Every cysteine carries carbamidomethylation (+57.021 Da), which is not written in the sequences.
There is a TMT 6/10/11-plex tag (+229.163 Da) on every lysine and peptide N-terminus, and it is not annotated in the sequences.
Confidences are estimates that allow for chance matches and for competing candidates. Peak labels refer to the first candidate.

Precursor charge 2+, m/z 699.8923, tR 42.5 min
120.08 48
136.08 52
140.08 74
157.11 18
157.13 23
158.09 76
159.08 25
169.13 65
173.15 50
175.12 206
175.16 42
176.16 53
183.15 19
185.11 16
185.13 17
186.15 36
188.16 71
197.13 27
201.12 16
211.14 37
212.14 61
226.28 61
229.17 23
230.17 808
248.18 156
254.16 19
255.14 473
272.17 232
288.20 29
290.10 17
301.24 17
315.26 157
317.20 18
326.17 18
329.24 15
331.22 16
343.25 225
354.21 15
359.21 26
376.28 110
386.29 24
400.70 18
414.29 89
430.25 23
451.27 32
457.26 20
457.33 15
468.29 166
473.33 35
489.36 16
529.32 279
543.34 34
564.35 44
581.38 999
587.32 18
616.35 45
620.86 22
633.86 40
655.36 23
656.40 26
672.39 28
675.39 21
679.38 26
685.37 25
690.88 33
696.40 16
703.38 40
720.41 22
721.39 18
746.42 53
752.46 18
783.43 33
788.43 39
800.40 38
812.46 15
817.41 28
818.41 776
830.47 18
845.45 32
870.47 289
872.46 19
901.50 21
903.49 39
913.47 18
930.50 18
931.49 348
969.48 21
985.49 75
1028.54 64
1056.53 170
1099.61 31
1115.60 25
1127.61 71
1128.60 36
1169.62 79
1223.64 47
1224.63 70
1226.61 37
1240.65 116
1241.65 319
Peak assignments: 157.11 (y1-H2O), 158.09 (y1-NH3), 169.13 (internal-PV-CO), 175.12 (y1), 183.15 (internal-LP-CO), 197.13 (internal-PV), 211.14 (internal-LP), 230.17 (tag ion), 254.16 (y2-H2O), 255.14 (y2-NH3), 272.17 (y2), 290.10 (internal-DSS), 315.26 (a1), 343.25 (b1), 354.21 (y3-NH3), 386.29 (a2), 414.29 (b2), 451.27 (y4-NH3), 468.29 (y4), 529.32 (b3), 564.35 (y5-NH3), 581.38 (y5), 616.35 (b4), 679.38 (y6-NH3), 685.37 (b5-H2O), 690.88 (precursor-H2O^2+), 696.40 (y6), 703.38 (b5), 783.43 (y7), 800.40 (b6-H2O), 818.41 (b6), 870.47 (y8), 903.49 (a7), 913.47 (b7-H2O), 931.49 (b7), 985.49 (y9), 1028.54 (b8), 1056.53 (y10), 1099.61 (a9), 1127.61 (b9)
Peptide: LADSSDLPVPR
Posterior probability: 0.99
Mods: only the fixed ones
Calculated monoisotopic mass: 1397.7717 Da
Mass error: -1.2 ppm
Bond coverage: 10 of 10
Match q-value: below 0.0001
Protein match: Protein NPAT (NPAT, Q14207)
Residues: 1259-1269
Taxon: Homo sapiens
Neutral mass: 1397.770 Da

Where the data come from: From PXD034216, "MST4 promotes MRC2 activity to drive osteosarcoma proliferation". In terms of species, the sample is from Homo sapiens. Sample details: strain: SaOS-2; material: osteosarcoma cells; tmt mix: MST4 overexpression and empty vector control, three replicates each. Protein digestion was performed with trypsin. Instrument: Orbitrap Fusion; fragmentation: HCD.